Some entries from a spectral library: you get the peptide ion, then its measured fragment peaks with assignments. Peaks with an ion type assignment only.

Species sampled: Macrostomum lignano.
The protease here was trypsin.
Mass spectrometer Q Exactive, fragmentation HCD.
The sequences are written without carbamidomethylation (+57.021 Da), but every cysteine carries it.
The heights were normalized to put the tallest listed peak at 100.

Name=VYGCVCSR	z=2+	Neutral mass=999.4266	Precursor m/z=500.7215
112.088,3 imm. R-NH3
133.043,8 imm. C(cam)
136.076,100 imm. Y
158.093,5 y1-NH3+
175.119,27 y1+
193.097,2 internal-YG-CO
218.059,2 internal-GC
221.093,2 internal-YG
235.144,48 a2+
262.151,3 y2+
263.139,6 b2+
405.156,5 y3-NH3+
422.181,9 y3+
521.251,9 y4+
681.281,9 y5+
721.276,3 b6-H2O+
738.303,80 y6+
901.367,22 y7+
$$$$
Probability correct: 0.99